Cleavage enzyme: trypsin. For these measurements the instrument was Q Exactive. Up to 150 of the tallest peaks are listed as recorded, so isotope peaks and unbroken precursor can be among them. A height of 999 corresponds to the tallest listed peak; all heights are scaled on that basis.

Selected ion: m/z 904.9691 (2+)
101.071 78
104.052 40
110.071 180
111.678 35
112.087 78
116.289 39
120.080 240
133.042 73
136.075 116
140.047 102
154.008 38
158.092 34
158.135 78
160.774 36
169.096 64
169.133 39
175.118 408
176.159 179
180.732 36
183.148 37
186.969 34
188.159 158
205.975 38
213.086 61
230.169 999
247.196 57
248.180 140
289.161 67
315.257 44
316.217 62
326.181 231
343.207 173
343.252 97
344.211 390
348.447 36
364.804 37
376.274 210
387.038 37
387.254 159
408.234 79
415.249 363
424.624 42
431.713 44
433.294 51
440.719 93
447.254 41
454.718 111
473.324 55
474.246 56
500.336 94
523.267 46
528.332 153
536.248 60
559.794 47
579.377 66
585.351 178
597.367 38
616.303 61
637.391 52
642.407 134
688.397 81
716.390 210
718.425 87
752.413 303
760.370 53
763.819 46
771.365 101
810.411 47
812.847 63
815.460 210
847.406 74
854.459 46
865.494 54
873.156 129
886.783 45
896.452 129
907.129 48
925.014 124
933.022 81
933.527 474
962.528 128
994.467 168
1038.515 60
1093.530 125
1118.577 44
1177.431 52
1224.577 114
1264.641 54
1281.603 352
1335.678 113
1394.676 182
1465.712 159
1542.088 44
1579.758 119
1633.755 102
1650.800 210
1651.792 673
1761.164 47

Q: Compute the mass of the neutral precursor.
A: 1807.924 Da, found by subtracting 1.00728 from the m/z and multiplying the difference by 2.

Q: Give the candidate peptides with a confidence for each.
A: [TMT6plex]-NALGMVFSSQAMPAR (99%)

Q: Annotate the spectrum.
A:
imm(Q): 101.071
imm(M): 104.052
imm(R-17): 112.087
imm(F): 120.080
y1-17: 158.092
y1: 175.118
intact tag: 230.169
a1: 316.217
y3-17: 326.181
y3: 343.207
b1: 344.211
a2: 387.254
b2: 415.249
y4: 474.246
a3: 500.336
b3: 528.332
b4: 585.351
a5: 688.397
b5: 716.390
y7: 760.370
b6: 815.460
y8: 847.406
p-17^2: 896.452
b7: 962.528
y9: 994.467
y10: 1093.530
b9-18: 1118.577
y11: 1224.577
b10: 1264.641
y12: 1281.603
b11: 1335.678
y13: 1394.676
y14: 1465.712

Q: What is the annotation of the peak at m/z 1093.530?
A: m/z 1093.530 corresponds to y10, i.e. the last 10 residues (VFSSQAMPAR), charge 1+.

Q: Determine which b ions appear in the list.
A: b1, b2, b3, b4, b5, b6, b7, b10 and b11.

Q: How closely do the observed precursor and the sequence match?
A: The deviation from the calculated m/z of 904.9711 is -2.2 ppm.